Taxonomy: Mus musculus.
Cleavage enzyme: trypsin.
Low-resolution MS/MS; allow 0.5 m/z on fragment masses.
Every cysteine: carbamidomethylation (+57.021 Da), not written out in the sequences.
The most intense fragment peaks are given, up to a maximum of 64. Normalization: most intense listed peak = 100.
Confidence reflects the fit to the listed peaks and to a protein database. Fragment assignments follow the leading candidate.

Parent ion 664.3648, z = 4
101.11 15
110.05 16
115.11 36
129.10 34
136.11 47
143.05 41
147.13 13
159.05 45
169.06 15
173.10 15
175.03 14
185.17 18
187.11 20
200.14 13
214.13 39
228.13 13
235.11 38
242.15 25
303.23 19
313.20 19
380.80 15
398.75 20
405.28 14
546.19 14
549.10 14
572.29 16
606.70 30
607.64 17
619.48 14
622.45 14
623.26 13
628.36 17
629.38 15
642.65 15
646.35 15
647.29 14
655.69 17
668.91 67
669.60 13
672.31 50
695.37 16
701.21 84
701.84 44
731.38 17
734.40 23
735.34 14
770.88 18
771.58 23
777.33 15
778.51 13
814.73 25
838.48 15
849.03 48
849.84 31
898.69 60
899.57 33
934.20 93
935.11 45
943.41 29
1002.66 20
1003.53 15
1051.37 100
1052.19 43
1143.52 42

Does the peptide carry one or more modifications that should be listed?
None.

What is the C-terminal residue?
R, that is, arginine.

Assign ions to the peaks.
175.03,y_1+
303.23,y_2+
731.38,y_6+
943.41,y_8+
849.03,y_15++
898.69,y_16++
934.20,y_17++
1002.66,y_18++
668.91,y_18+++
1051.37,y_19++
701.21,y_19+++
734.40,y_20+++
814.73,y_22+++
838.48,y_23+++
143.05,b_2+
214.13,b_3+
115.11,a_2+
110.05,imm(H)

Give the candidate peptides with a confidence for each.
  AAALQVPHAVGAVKELRPDTTPEQR 99%

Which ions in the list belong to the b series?
b2 and b3.

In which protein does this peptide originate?
Microtubule-associated protein (Map4, A0A0G2JFH2), residues 333 to 357.

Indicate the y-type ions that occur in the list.
y1, y2, y6, y8, y15, y16, y17, y18, y19, y20, y22 and y23.